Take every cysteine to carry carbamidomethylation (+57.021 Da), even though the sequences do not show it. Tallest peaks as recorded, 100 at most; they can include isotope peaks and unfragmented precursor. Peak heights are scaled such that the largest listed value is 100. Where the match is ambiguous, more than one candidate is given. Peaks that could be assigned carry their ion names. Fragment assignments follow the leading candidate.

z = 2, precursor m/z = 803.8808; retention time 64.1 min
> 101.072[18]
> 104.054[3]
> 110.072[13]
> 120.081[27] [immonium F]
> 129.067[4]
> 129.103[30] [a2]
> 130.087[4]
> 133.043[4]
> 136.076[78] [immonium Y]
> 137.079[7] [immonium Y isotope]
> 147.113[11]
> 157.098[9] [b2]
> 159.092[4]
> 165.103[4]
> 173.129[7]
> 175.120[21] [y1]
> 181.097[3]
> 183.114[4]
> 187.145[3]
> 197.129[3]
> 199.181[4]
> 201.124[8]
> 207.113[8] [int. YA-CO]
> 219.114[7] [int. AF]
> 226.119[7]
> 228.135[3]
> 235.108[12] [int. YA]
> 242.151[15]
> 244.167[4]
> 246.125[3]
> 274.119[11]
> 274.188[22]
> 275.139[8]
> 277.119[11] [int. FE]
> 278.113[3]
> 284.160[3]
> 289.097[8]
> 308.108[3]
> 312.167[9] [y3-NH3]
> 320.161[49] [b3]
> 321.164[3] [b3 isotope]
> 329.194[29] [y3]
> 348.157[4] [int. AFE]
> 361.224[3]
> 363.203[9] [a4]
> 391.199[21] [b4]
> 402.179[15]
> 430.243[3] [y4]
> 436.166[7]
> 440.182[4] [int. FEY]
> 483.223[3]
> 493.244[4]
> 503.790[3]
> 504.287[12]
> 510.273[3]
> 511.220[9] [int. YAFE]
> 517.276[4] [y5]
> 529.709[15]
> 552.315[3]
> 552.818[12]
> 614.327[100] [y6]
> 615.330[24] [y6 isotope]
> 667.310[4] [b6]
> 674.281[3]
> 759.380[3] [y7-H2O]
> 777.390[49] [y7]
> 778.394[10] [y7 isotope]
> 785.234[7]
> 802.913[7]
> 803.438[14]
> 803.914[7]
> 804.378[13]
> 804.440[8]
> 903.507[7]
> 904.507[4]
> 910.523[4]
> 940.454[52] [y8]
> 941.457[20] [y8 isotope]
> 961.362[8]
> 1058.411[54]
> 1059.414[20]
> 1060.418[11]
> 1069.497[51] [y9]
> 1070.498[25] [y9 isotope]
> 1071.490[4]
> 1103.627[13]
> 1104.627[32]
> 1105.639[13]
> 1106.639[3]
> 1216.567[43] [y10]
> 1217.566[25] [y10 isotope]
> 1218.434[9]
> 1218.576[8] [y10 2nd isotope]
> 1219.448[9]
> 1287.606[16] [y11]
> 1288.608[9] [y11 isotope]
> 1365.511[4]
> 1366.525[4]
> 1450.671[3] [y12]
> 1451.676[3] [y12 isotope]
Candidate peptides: {"GVYAFEYYPSTPGR": "99%"}
Modifications: none
Molecular formula: C76H103N17O22
Observed mass: 1605.747 Da
Order not shown by the fragments: G1-V2, P12-G13

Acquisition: Sample species: Homo sapiens. Sample conditions: material: kidney tissue; method: LC-MS/MS, Q Exactive HF. Fragmentation: HCD.